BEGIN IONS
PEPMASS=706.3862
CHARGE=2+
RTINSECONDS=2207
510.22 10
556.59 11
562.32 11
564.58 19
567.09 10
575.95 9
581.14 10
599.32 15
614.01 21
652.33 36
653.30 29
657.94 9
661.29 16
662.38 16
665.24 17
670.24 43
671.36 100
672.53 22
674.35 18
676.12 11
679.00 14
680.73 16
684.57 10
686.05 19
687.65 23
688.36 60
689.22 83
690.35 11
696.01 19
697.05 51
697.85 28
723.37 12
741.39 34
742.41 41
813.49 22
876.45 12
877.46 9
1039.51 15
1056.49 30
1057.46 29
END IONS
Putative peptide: TAAAAAAAAAPLSQAR, weak, 60%
Measured neutral mass: 1410.758 Da
Ion assignments: 510.22 [b7-H2O]; 599.32 [b8]; 652.33 [b9-H2O]; 670.24 [b9]; 671.36 [y6]; 672.53 [y6+i]; 697.05 [p-H2O²⁺]; 723.37 [b10-H2O]; 741.39 [b10]; 742.41 [y7]; 813.49 [y8]

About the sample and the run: The proteins were cleaved with trypsin. Fragmented using CID. Expect fragment mass errors of up to 0.5 m/z.